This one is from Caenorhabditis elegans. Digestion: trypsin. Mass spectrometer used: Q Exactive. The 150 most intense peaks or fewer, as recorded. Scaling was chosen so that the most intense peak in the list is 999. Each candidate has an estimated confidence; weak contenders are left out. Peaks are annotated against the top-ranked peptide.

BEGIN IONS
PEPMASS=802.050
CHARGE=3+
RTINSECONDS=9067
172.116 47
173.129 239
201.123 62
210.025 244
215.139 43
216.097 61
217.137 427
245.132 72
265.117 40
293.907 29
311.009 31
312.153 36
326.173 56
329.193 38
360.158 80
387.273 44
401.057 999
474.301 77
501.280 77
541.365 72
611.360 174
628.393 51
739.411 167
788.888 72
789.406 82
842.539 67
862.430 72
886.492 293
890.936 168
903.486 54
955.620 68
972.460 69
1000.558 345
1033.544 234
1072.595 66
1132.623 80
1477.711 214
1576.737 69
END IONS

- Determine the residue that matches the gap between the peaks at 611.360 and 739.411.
  The match is glutamine (Q): gap 128.051, residue mass 128.059.

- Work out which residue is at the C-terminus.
  Arginine (R).

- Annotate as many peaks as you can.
  387.273 y3+, 474.301 y4+, 611.360 y5+, 739.411 y6+, 886.492 y7+, 1033.544 y8+, 1132.623 y9+, 1477.711 y12+, 788.888 y13++, 862.430 y14++, 890.936 y15++, 972.460 y16++, 245.132 b2+, 360.158 b3+, 217.137 a2+, 265.117 int(TY)

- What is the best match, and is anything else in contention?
  MLDTYGFVDDDVFFQHSVIR
Confidence: confident, 99%
Next best: none in contention

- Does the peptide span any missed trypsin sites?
  Zero.

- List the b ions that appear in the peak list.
  b2 and b3.

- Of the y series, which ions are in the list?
  y3, y4, y5, y6, y7, y8, y9, y12, y13, y14, y15 and y16.